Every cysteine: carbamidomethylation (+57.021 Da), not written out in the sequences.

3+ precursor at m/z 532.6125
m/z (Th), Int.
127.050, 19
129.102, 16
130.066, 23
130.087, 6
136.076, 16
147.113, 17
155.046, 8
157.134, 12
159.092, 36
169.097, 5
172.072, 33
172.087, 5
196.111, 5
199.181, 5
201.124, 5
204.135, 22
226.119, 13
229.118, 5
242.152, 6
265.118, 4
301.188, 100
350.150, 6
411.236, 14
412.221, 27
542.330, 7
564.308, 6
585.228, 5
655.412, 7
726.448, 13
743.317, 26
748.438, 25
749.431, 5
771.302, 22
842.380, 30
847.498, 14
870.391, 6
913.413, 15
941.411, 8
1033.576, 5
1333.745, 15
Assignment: GNVEYWVALIQPGK with a sodium ion in place of a proton (+21.982 Da) (unlocalised) 0.90
Annotation:
301.188: y3
159.092: immonium W
172.072: b2
842.380: a7
412.221: y4-NH3
743.317: a6
204.135: y2
771.302: b6
147.113: y1
136.076: immonium Y
129.102: y1-H2O
913.413: a8
411.236: y4-H2O
726.448: y7
226.119: internal QP
941.411: b8
155.046: b2-NH3
655.412: y6
542.330: y5
130.087: y1-NH3
242.152: internal IQ
350.150: internal YW
870.391: b7
585.228: b5

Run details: Digest: trypsin. Fragmentation = HCD.